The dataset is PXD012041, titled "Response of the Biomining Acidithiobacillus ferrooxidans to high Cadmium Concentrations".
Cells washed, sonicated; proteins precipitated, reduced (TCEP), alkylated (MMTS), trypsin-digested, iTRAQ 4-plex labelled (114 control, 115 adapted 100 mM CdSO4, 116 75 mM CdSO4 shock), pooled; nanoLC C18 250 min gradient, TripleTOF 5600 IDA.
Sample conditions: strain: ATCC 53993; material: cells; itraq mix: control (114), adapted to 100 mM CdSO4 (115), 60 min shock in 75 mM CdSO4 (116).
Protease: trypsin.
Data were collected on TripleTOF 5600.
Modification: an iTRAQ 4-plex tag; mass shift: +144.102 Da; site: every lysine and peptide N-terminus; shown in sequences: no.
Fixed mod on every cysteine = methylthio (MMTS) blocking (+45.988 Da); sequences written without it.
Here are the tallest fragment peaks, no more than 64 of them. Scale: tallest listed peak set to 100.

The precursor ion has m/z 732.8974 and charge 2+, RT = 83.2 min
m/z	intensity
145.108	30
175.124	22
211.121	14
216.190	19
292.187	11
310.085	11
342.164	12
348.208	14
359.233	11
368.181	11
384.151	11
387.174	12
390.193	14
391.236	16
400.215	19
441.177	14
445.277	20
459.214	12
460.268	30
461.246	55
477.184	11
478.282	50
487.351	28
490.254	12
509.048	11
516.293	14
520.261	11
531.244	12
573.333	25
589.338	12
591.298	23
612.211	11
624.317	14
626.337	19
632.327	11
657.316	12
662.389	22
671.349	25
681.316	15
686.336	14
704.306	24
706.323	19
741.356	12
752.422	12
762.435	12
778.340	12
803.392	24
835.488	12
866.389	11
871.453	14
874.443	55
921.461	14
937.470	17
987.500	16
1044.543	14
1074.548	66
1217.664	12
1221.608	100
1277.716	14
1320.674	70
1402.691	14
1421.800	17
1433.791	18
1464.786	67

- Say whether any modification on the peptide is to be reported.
  No, there is none to report.

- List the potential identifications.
  VFSIAVQDAGGTR (secure, 99%)

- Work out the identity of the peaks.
  1221.61 (y12); 1464.79 (parent); 1074.55 (y11); 874.44 (y9); 461.25 (y5); 478.28 (b3); 145.11 (intact tag); 460.27 (b3-H2O); 803.39 (y8); 662.39 (b5); 987.50 (y10)